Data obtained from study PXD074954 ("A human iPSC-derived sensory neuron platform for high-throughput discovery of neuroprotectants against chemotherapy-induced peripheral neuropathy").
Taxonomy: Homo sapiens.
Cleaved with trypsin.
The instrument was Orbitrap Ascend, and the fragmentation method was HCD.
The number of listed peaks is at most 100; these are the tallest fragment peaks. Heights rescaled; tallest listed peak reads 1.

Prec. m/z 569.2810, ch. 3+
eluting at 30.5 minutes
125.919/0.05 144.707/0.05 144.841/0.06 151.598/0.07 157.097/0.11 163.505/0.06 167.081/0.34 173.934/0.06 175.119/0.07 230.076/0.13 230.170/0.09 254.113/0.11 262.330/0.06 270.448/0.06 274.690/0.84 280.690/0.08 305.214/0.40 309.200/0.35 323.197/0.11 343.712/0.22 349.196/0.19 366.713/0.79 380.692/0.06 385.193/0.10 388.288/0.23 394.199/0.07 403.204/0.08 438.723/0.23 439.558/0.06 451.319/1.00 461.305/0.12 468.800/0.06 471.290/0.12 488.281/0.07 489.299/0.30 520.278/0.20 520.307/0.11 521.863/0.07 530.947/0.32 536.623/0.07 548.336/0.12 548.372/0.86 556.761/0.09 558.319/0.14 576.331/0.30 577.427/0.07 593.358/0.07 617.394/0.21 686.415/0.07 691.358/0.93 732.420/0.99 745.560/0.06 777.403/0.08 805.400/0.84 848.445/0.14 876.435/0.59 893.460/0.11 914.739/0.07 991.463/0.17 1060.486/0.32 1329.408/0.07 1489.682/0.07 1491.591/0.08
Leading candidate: [TMTpro]-PSSDNADS[Phospho]PK[TMTpro] - firm, 99%
PTMs: a TMTpro tag on the N-terminus, phosphorylation on S8 and a TMTpro tag on K10
Monoisotopic mass: 1704.8217 Da
Mass error: -0.3 ppm
Share of listed intensity explained: 70%
Protein match: Rho guanine nucleotide exchange factor 12 (ARHGEF12, Q9NZN5)
Organism: Homo sapiens
Precursor neutral mass: 1704.821 Da
Matched peaks:
mz,ion
230.08,DN internal
274.69,y(2)(2+)
305.21,intact tag
309.20,y(3)-H3PO4(2+)
366.71,y(4)-H3PO4(2+)
451.32,y(1)
461.31,a(2)
471.29,b(2)-H2O
489.30,b(2)
536.62,prec-H3PO4(3+)
548.34,a(3)
548.37,y(2)
558.32,b(3)-H2O
576.33,b(3)
617.39,y(3)-H3PO4
691.36,b(4)
732.42,y(4)-H3PO4
777.40,a(5)
805.40,b(5)
848.45,a(6)
876.44,b(6)
991.46,b(7)
1060.49,b(8)-H3PO4